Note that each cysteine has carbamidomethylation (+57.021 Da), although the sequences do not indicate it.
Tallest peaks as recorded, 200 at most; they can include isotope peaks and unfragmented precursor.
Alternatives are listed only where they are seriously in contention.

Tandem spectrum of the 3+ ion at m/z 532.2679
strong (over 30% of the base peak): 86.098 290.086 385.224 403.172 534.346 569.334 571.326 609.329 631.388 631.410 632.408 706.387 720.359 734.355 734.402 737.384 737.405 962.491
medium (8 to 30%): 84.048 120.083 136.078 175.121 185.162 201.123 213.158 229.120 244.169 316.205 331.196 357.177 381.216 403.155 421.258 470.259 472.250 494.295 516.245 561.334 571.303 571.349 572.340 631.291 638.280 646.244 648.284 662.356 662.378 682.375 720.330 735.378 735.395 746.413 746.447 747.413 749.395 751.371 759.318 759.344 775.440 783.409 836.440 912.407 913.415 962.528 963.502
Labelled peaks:
* 381.216 = y3
* 494.295 = y4
* 609.329 = y5
* 737.384 = y6
* 836.440 = y7
* 290.086 = b2
* 403.172 = b3
* 516.245 = b4
* 631.291 = b5
* 759.344 = b6
* 720.359 = y6-NH3
* 357.177 = internal LDQ
* 86.098 = imm L/I
* 120.083 = imm F
Likeliest peptide: CELLDQVQDLSFK
P(correct): 99%
Modifications: only the fixed ones
Elemental formula: C69H111N17O24S
Organism: Homo sapiens
Precursor neutral mass: 1593.782 Da

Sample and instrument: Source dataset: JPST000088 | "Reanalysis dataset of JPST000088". Material from Homo sapiens was analysed. Human dermal fibroblast proteome digested, analysed without prefractionation on a two-meter-long monolithic silica C18 capillary column coupled to a TripleTOF 5600; searched with ProteinPilot, X!Tandem and Comet at 1% FDR. Protein cleavage by trypsin. MS used: TripleTOF 5600.